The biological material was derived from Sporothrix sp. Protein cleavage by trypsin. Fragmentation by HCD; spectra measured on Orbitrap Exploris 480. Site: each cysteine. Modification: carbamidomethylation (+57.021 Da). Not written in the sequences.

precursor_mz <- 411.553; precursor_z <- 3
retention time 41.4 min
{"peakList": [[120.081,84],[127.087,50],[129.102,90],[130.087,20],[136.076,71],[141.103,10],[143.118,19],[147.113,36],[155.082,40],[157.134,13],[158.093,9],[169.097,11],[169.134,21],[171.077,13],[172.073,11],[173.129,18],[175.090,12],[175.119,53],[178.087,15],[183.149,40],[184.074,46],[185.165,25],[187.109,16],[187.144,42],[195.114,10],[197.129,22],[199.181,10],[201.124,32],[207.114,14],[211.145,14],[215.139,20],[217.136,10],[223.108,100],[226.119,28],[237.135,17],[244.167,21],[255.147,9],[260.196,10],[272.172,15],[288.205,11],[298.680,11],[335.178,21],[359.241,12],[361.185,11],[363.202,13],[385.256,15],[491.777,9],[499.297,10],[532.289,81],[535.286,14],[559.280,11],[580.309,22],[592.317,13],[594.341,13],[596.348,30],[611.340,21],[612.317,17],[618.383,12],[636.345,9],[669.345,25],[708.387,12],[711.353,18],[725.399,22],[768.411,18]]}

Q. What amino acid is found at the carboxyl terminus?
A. R (arginine).

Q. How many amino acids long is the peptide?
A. 10 amino acid residues.

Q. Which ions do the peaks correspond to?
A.
ion	m/z
y1+ +R	175.12
y2+ +P	272.17
y4+ +PY	532.29
y5+ +H	669.35
y5++	335.18
y6+ +V	768.41
y8++ +TI	491.78
y1-NH3+	158.09
y2-NH3+	255.15
a2+	223.11
Y immonium	136.08

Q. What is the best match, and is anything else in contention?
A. SYTIVHPYPR (prob. 99%)

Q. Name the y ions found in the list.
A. y1, y2, y4, y5, y6 and y8.